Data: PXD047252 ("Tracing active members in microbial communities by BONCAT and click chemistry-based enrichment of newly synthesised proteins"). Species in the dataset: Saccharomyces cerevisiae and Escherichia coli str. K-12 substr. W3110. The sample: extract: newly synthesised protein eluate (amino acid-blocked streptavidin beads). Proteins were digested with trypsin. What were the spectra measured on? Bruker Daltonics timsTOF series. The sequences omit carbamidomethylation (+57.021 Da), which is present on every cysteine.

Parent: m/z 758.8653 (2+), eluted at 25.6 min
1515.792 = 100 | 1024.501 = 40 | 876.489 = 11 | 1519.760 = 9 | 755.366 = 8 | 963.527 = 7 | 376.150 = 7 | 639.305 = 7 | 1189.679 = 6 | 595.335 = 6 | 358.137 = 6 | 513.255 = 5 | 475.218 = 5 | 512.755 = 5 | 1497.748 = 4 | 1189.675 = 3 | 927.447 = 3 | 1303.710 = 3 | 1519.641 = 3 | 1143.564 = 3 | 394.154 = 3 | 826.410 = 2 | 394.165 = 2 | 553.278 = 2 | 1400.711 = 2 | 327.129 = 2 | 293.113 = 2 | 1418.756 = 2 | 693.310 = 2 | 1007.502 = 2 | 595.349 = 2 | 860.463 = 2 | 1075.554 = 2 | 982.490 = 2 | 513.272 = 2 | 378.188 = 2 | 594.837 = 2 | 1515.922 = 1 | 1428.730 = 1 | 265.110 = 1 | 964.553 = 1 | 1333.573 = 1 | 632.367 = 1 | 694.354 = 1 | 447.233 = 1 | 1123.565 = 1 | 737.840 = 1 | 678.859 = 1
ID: EYTVPTAPAEDAPR, probability 99%
Mods: none
Formula: C66H101N17O24
Theoretical neutral mass: 1515.7205 Da
Explained intensity: 30%
Measured neutral mass: 1515.716 Da
Order taken from the database: P8-R14
Fragment assignments:
293.113 → b2
376.150 → b3-H2O
378.188 → y7++
394.165 → b3
475.218 → b4-H2O
512.755 → y10++
513.255 → y10++ iso1
553.278 → y11-H2O++
694.354 → y13++
755.366 → y7
826.410 → y8
927.447 → y9
1024.501 → y10
1123.565 → y11